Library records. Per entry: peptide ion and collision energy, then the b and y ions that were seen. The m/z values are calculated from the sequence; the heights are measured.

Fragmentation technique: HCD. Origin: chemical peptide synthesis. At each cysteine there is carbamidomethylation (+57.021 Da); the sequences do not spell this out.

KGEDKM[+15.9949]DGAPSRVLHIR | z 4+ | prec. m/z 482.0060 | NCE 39
175.119 619 y1
186.124 20 b2
288.203 140 y2
315.166 40 b3
326.538 70 y8³⁺
397.261 20 y6²⁺
425.262 80 y3
430.193 110 b4
440.777 40 y7²⁺
489.304 549 y8²⁺
499.277 30 y13³⁺
524.822 130 y9²⁺
537.619 20 y14³⁺
553.333 999 y10²⁺
558.288 120 b5
599.641 30 y16³⁺
610.847 509 y11²⁺
637.414 80 y5
684.364 70 y12²⁺

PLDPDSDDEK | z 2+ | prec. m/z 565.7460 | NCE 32
147.113 50 y1
211.144 240 b2
276.155 130 y2
326.171 460 b3
391.182 70 y3
403.164 70 y7²⁺
460.678 20 y8²⁺
506.209 30 y4
538.251 20 b5
593.241 190 y5
708.268 70 y6
740.310 30 b7
805.321 999 y7
855.337 60 b8
920.348 559 y8
984.379 10 b9
1033.432 210 y9

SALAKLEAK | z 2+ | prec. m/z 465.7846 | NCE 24
147.113 170 y1
159.076 340 b2
218.150 809 y2
272.160 300 b3
294.689 20 y5²⁺
330.208 30 y6²⁺
343.198 140 b4
347.193 60 y3
386.750 999 y7²⁺
422.269 230 y8²⁺
460.277 210 y4
471.293 40 b5
584.377 80 b6
588.372 300 y5
659.409 769 y6
713.419 539 b7
772.493 480 y7
784.456 130 b8
843.530 10 y8

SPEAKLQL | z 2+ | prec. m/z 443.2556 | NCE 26
132.102 80 y1
185.092 180 b2
260.160 20 y2
314.135 60 b3
373.245 20 y3
377.708 30 b7²⁺
385.172 30 b4
399.740 999 y7²⁺
501.340 50 y4
513.267 20 b5
572.377 170 y5
626.351 40 b6
701.419 260 y6
754.409 50 b7
798.472 30 y7

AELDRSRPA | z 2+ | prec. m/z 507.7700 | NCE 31
187.108 310 y2
201.087 320 b2
293.675 639 y5²⁺
351.188 20 y6²⁺
407.730 549 y7²⁺
414.720 569 b7²⁺
430.241 120 y4
463.246 40 b8²⁺
472.251 999 y8²⁺
585.299 50 b5
828.432 20 b7

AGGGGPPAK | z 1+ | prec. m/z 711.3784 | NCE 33
147.113 230 y1
300.130 190 b5
315.203 250 y3
397.183 220 b6
412.255 999 y4
469.277 210 y5
494.236 160 b7
526.298 120 y6
565.273 210 b8
583.320 180 y7
640.341 90 y8